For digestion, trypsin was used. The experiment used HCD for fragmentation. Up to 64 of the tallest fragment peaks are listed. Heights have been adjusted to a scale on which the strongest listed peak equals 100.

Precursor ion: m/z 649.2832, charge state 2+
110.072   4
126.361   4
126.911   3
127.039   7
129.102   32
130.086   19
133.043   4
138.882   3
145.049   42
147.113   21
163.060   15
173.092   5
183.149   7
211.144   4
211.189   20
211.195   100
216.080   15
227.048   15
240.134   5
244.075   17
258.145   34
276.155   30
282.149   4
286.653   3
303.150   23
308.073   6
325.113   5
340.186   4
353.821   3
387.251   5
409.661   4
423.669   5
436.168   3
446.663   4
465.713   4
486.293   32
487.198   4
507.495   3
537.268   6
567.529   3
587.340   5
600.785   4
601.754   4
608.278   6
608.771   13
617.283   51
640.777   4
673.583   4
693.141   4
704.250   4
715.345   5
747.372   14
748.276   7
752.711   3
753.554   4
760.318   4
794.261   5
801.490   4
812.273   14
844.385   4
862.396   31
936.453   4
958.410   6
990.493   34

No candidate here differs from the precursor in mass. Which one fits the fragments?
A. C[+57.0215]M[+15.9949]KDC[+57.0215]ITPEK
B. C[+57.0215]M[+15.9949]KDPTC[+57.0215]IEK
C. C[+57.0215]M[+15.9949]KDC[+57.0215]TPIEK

Candidate C. Match counts for b and y ions: 8 for A, 7 for B and 10 for C.

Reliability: 0.99
Peak assignments:
ion	m/z
y1-H2O	129.102
y1-NH3	130.086
a1	133.043
y1	147.113
b2-CH4SO	244.075
y2-H2O	258.145
y2	276.155
b2	308.073
internal PIE	340.186
b3	436.168
y4	486.293
b4-CH4SO	487.198
y5	587.340
precursor-CH4SO++	617.283
y6	747.372
b6-CH4SO	748.276
b6-H2O	794.261
b6	812.273
y7-H2O	844.385
y7	862.396
b8-CH4SO	958.410
y8	990.493